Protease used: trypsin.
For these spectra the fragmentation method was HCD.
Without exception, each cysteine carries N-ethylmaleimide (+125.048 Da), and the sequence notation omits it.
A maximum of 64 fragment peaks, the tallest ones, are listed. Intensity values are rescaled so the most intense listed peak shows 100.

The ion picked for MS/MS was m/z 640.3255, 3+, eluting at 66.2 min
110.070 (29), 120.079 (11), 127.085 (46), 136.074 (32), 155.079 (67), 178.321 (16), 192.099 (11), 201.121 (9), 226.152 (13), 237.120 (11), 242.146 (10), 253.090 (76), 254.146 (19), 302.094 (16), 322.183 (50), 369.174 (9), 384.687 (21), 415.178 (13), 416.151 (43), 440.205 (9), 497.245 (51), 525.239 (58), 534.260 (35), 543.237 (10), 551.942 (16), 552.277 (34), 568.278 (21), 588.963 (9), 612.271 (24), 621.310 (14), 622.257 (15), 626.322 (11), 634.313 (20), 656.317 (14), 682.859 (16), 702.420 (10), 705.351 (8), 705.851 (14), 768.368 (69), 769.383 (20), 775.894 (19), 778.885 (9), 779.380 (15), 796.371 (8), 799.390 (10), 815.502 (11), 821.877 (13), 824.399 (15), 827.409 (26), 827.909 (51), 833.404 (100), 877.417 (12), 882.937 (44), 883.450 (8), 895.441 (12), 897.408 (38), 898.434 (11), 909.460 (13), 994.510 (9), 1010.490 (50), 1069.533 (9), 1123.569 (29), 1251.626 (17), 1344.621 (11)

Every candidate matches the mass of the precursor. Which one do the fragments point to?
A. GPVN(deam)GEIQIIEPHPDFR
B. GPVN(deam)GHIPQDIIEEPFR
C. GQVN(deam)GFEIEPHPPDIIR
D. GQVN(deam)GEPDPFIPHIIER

A

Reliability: 0.99
What each peak is: 322.183 -> y2, 534.260 -> y4, 768.368 -> y6, 384.687 -> y6 2+, 897.408 -> y7, 1010.490 -> y8, 1123.569 -> y9, 1251.626 -> y10, 626.322 -> y10 2+, 682.859 -> y11 2+, 775.894 -> y13 2+, 833.404 -> y14 2+, 882.937 -> y15 2+, 588.963 -> y15 3+, 621.310 -> y16 3+, 155.079 -> b2, 254.146 -> b3, 369.174 -> b4, 796.371 -> b8, 909.460 -> b9, 799.390 -> b15 2+, 440.205 -> y7-H2O 2+, 824.399 -> y14-H2O 2+, 127.085 -> a2, 226.152 -> a3, 634.313 -> precursor-H2O 3+, 242.146 -> int IQ, 302.094 -> int N(deam)GE, 415.178 -> int N(deam)GEI, 110.070 -> imm. H, 120.079 -> imm. F